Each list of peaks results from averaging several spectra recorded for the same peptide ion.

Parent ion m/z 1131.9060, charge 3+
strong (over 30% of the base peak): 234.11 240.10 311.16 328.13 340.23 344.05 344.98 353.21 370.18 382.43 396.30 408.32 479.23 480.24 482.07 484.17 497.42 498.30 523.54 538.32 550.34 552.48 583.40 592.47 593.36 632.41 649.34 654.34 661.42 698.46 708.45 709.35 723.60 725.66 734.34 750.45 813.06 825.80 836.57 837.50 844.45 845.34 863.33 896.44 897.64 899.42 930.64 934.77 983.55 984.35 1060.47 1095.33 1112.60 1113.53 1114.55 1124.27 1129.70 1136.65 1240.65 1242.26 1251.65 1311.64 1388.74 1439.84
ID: LHSEQLQFEQAQTQQAAVQVPGIQTLGTQSQ
Reliability: fairly high, 90%
Modifications: none | Stretches of unproven order: L1-L6, Q12-A16, A17-V20, P21-Q24, T25-Q29, S30-Q31
Fragment assignments: {"y2": 234.11, "y7": 734.34, "y11": 1129.70, "b6": 708.45, "b7": 836.57, "b8": 983.55, "b9": 1112.60, "b10": 1240.65, "b11": 1311.64, "b16 2+": 934.77, "b8 M+1": 984.35, "b9 M+1": 1113.53}

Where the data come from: Species sampled: Escherichia coli. Fragmentation was carried out by HCD. Fragment masses are of low resolution, good to about 0.5 m/z.